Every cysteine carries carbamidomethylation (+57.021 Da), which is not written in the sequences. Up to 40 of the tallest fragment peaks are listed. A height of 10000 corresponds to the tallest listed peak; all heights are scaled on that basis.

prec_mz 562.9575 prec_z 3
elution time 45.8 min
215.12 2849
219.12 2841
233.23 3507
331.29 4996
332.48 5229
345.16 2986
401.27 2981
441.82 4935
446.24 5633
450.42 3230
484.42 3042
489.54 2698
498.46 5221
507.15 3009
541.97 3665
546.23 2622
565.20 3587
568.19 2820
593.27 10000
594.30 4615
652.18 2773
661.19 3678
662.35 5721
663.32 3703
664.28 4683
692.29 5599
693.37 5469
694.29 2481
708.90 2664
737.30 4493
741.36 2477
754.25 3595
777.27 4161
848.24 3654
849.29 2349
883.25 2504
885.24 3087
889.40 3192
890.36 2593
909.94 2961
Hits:
1) KADEYGIAM[Oxidation]VFTGIR (prob. 99%)
PTMs: oxidation on M9
Formula: C75H119N19O23S
Theoretical neutral mass: 1685.8447 Da
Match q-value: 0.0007
Observed mass: 1685.851 Da
Assigned peaks:
215.12 2849 n/a
219.12 2841 n/a
233.23 3507 n/a
331.29 4996 n/a
332.48 5229 n/a
345.16 2986 y3
401.27 2981 n/a
441.82 4935 n/a
446.24 5633 y4
450.42 3230 n/a
484.42 3042 n/a
489.54 2698 n/a
498.46 5221 b9²⁺
507.15 3009 n/a
541.97 3665 n/a
546.23 2622 n/a
565.20 3587 n/a
568.19 2820 n/a
593.27 10000 y5
594.30 4615 y5+i
652.18 2773 n/a
661.19 3678 n/a
662.35 5721 n/a
663.32 3703 n/a
664.28 4683 b6
692.29 5599 y6
693.37 5469 n/a
694.29 2481 n/a
708.90 2664 n/a
737.30 4493 n/a
741.36 2477 n/a
754.25 3595 n/a
777.27 4161 b7
848.24 3654 b8
849.29 2349 b8+i
883.25 2504 n/a
885.24 3087 n/a
889.40 3192 n/a
890.36 2593 n/a
909.94 2961 n/a

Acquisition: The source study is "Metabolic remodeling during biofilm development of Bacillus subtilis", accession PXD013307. Species sampled: Bacillus subtilis subsp. subtilis NCIB 3610 = ATCC 6051 = DSM 10. Sample details: strain: NCIB 3610; material: pellicle biofilm cells; time: 28 h. The sample was digested using trypsin. Fragmentation | HCD. Fragment tolerance: 0.5 m/z.